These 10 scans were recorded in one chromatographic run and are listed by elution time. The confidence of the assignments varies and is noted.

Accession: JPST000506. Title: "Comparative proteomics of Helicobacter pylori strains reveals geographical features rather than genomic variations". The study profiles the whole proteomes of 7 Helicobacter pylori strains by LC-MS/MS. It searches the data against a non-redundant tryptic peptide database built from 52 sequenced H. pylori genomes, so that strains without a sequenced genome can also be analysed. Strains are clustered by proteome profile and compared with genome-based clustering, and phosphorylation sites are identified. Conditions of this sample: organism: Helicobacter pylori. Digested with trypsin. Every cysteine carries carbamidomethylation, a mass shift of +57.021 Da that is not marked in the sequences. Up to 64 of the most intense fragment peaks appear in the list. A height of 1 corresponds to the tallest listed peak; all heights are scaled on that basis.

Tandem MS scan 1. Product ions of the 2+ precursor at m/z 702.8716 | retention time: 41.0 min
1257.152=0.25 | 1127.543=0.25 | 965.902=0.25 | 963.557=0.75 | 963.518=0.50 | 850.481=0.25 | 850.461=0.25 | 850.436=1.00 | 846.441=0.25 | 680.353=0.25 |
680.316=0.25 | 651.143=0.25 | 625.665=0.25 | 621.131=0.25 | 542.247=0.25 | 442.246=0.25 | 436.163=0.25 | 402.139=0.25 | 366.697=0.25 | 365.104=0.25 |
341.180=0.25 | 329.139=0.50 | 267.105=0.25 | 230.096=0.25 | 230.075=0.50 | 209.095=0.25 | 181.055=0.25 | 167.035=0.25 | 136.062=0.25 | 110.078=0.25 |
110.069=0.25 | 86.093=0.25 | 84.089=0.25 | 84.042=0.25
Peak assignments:
680.316 y(7)
850.436 y(9)
963.518 y(10)
230.075 b(2)
Sequence: NDVLIGISTSGNSK
Match confidence: fairly confident, 90%
Modified residues: none
Elemental formula: C58H101N17O23
Precursor mass error: +2.2 ppm
Intensity explained: 21%
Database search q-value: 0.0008
Species: Helicobacter pylori

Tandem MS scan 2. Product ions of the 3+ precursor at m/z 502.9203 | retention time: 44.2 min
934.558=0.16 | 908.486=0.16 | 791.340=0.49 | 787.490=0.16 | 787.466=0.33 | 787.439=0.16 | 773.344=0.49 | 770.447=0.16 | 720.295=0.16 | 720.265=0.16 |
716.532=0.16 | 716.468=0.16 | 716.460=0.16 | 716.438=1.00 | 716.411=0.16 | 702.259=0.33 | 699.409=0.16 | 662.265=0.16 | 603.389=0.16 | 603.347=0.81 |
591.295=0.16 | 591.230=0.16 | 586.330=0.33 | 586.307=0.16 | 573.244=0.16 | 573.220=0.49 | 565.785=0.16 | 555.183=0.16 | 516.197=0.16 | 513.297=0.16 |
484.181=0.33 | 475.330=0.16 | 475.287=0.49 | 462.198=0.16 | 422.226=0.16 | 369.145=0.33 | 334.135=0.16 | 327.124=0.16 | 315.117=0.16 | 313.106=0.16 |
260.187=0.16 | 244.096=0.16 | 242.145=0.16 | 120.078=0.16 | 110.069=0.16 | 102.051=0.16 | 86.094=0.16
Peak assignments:
475.287 y(4)
603.347 y(5)
716.438 y(6)
787.466 y(7)
934.558 y(8)
573.220 b(5)
720.295 b(6)
791.340 b(7)
586.330 y(5)-NH3
699.409 y(6)-NH3
770.447 y(7)-NH3
369.145 b(3)-H2O
702.259 b(6)-H2O
244.096 internal-QD
462.198 internal-QDAF
86.094 imm(L/I)
Sequence: EEQDAFALQSQLK
Match confidence: fairly confident, 90%
Modified residues: none
Elemental formula: C65H103N17O24
Precursor mass error: +1.9 ppm
Intensity explained: 51%
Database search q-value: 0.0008

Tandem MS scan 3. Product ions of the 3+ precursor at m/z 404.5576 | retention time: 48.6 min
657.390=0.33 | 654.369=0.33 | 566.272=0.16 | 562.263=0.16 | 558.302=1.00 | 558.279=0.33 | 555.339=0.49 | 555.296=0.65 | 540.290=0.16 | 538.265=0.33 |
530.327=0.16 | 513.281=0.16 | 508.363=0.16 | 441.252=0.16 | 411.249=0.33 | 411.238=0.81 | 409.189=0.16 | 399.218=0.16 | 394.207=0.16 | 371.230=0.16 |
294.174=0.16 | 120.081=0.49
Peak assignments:
441.252 y(3)
555.296 y(4)
654.369 y(5)
411.238 b(4)
558.302 b(5)
538.265 y(4)-NH3
394.207 b(4)-NH3
409.189 internal-NFF
120.081 imm(F)
Sequence: KPNAFVNFFK
Match confidence: fairly confident, 90%
Modified residues: none
Elemental formula: C60H86N14O13
Precursor mass error: +0.9 ppm
Intensity explained: 58%
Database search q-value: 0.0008

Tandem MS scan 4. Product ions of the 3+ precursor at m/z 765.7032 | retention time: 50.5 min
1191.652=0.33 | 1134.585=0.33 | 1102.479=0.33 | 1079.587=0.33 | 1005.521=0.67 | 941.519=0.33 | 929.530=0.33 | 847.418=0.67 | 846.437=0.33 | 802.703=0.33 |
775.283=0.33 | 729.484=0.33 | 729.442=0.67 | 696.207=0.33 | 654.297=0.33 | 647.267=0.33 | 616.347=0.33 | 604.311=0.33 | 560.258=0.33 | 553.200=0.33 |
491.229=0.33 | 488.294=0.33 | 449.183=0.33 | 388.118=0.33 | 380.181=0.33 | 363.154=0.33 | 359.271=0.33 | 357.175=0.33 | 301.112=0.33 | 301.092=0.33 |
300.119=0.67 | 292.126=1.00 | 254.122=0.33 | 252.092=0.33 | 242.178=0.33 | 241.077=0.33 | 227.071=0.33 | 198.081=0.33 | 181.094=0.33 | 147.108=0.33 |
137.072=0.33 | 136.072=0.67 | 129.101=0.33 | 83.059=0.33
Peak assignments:
359.271 y(3)
729.442 y(6)
1005.521 y(8)
1134.585 y(9)
292.126 b(2)
491.229 b(4)
604.311 b(5)
357.175 internal-QID
Sequence: YQAQIDQDAQEEM[Oxidation]IQEVLK
Match confidence: fairly confident, 90%
Modified residues: oxidation on M13
Elemental formula: C97H155N25O37S
Precursor mass error: +6.2 ppm
Intensity explained: 24%
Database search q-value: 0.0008
Species: Helicobacter pylori

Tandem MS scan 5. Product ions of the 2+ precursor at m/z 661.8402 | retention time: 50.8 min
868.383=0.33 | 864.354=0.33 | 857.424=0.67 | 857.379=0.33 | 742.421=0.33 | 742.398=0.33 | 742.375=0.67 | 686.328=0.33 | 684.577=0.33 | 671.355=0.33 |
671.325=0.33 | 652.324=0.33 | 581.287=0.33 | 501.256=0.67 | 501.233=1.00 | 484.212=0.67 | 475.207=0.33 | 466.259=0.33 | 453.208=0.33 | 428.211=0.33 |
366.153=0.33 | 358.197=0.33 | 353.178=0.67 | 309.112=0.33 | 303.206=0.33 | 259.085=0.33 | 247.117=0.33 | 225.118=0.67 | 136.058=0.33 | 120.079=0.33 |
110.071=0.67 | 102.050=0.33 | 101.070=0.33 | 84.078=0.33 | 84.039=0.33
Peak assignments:
501.233 y(4)
671.355 y(6)
742.375 y(7)
225.118 b(2)
353.178 b(3)
466.259 b(4)
581.287 b(5)
652.324 b(6)
484.212 y(4)-NH3
428.211 internal-QLDA
101.070 imm(Q)
Sequence: [Gln->pyro-Glu]-QIQLDAGIPNDR
Match confidence: fairly confident, 90%
Modified residues: cyclisation to pyroglutamate on the N-terminus
Elemental formula: C56H91N17O20
Precursor mass error: +2.4 ppm
Intensity explained: 39%
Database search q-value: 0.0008

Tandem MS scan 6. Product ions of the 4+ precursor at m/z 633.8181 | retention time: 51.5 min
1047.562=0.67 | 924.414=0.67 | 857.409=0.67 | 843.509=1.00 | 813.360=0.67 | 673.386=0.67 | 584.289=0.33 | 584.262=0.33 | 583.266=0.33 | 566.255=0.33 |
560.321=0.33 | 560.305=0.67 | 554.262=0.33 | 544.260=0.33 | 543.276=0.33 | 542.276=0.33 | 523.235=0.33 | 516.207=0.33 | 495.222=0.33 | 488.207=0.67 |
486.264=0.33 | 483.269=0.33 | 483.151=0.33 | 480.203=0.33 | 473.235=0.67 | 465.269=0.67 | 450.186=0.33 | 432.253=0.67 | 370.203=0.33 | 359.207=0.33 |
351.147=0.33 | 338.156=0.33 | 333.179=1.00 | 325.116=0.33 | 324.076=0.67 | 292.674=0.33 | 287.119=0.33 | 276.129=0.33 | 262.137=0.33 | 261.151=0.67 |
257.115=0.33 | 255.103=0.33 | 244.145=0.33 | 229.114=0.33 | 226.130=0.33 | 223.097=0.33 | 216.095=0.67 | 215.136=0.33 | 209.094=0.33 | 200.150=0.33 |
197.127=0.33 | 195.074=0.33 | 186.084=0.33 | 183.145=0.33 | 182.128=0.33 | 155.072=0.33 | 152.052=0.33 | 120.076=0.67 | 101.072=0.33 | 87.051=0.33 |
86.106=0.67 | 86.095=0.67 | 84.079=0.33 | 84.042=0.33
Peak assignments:
262.137 y(2)
333.179 y(3)
432.253 y(4)
560.305 y(5)
673.386 y(6)
843.509 y(8)
1047.562 y(10)
216.095 b(2)
488.207 b(5)
857.409 b(9)
543.276 y(5)-NH3
584.262 b(6)-NH3
86.095 imm(L/I)
101.072 imm(Q)
Sequence: SQANSLGQAIANTNDGM[Oxidation]GIIQVADK
Match confidence: fairly confident, 90%
Modified residues: oxidation on M17
Elemental formula: C103H174N32O40S
Precursor mass error: +5.8 ppm
Intensity explained: 31%
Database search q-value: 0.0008

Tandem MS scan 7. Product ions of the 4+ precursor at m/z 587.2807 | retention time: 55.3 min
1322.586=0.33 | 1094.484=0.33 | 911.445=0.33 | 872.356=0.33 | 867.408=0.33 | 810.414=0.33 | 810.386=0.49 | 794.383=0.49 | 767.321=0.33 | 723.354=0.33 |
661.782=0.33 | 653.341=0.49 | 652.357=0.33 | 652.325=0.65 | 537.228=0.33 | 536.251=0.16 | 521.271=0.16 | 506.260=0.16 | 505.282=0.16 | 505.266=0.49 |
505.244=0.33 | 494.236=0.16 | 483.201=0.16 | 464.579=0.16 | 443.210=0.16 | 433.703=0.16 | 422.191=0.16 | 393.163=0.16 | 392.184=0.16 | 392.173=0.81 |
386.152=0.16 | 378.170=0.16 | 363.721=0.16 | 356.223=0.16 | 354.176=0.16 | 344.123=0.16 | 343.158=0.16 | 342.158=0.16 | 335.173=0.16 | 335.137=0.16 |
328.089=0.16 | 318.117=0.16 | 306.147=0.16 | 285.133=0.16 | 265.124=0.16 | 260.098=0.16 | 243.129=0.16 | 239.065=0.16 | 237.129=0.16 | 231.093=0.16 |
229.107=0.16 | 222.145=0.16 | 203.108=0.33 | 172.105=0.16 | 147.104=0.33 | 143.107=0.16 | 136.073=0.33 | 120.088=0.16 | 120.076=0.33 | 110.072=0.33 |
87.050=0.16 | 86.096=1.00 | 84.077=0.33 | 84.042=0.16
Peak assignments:
392.173 y(3)
652.325 y(5)
723.354 y(6)
810.386 y(7)
911.445 y(8)
231.093 b(2)
767.321 b(6)
1094.484 b(9)
1322.586 b(11)
661.782 b(11)^2
306.147 internal-SAF
343.158 internal-IDN
422.191 internal-FHH
86.096 imm(L/I)
110.072 imm(H)
Sequence: TEDFHHVIDNNLTSAFIGCR
Match confidence: fairly confident, 90%
Modified residues: only the fixed ones
Elemental formula: C101H152N30O33S
Precursor mass error: +3.3 ppm
Intensity explained: 35%
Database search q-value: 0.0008

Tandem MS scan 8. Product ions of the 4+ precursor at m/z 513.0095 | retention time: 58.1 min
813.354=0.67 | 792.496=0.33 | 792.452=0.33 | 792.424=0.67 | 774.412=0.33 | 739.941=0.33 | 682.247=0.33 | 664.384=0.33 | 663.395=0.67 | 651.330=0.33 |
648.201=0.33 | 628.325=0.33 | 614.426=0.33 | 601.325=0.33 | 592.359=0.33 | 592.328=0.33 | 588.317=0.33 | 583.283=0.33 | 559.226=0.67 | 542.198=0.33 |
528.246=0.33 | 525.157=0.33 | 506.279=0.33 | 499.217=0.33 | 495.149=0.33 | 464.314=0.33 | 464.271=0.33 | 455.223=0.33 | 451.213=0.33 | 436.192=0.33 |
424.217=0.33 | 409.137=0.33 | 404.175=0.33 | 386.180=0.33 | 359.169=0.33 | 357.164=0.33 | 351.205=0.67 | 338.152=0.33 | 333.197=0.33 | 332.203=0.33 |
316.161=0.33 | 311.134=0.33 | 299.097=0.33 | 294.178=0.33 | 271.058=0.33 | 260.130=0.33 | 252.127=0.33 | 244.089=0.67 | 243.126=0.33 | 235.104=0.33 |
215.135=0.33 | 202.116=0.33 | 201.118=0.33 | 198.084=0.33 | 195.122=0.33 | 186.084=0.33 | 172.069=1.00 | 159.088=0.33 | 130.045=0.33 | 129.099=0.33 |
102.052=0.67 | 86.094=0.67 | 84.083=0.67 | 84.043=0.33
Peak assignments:
294.178 y(2)
351.205 y(3)
663.395 y(7)
792.424 y(8)
172.069 b(2)
774.412 y(8)-H2O
601.325 y(12)-H2O^2
813.354 b(9)-NH3
84.043 imm(E-H2O)
86.094 imm(L/I)
Sequence: GNASNDASLADQIEAGAIGFK
Match confidence: fairly confident, 90%
Modified residues: none
Elemental formula: C86H137N25O33
Precursor mass error: +13.6 ppm
Intensity explained: 23%
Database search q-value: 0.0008
Species: Helicobacter pylori

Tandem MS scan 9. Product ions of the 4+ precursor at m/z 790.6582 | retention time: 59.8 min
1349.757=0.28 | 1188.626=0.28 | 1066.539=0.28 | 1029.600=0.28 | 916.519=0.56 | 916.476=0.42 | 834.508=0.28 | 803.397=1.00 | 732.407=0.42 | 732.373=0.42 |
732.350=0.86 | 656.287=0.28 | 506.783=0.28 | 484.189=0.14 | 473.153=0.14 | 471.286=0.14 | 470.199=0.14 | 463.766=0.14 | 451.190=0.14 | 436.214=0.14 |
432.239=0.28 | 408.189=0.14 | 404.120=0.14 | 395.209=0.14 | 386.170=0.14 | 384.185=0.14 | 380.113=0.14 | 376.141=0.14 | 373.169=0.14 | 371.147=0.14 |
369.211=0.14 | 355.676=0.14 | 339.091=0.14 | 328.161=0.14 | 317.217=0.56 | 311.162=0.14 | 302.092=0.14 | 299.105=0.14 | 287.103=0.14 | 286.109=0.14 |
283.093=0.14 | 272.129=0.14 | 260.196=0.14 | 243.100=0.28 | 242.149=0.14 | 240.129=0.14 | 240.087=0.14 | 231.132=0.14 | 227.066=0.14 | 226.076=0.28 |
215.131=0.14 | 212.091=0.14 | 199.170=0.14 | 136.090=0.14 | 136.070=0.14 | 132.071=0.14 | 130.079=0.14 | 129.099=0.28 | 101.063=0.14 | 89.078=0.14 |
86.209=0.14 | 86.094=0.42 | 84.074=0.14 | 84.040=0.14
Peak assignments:
260.196 y(2)
317.217 y(3)
432.239 y(4)
732.350 y(7)
803.397 y(8)
916.476 y(9)
656.287 b(6)
242.149 internal-IAG
328.161 internal-NNV
86.094 imm(L/I)
Sequence: NQQGNNVATLINAHLNNGSGLIIAGNEDGIK
Match confidence: doubtful, 30%
Alternative assignments: NQQGNNVATIINAHLNNGSGLIIAGNEDGIK - doubtful, 30%

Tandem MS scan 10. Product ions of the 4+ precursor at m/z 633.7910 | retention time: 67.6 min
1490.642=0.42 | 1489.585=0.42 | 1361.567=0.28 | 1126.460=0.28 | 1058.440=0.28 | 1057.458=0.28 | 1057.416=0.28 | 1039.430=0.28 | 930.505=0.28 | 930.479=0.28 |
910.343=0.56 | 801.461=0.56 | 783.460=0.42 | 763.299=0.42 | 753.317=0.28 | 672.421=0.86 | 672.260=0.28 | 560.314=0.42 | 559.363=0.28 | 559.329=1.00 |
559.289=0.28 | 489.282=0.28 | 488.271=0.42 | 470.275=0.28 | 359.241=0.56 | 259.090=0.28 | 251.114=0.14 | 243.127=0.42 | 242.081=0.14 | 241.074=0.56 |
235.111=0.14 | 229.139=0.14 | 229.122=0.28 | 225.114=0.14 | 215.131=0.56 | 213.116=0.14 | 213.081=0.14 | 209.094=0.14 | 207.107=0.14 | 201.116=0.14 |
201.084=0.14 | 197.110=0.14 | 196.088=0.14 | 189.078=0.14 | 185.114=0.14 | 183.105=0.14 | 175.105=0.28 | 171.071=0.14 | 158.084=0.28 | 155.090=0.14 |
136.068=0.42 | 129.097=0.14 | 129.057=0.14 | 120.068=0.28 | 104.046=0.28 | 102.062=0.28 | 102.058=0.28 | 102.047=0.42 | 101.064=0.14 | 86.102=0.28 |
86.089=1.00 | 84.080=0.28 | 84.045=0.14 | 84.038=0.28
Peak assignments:
359.241 y(3)
559.329 y(5)
672.421 y(6)
801.461 y(7)
930.479 y(8)
910.343 b(7)
1057.416 b(8)
1489.585 b(12)
470.275 y(4)-H2O
763.299 b(6)-H2O
1126.460 b(9)-H2O
84.045 imm(E-H2O)
Sequence: MFDSHYEFSSEELEEIAEIAR
Match confidence: fairly confident, 90%
Modified residues: none
Elemental formula: C111H162N26O40S
Precursor mass error: +7.4 ppm
Intensity explained: 29%
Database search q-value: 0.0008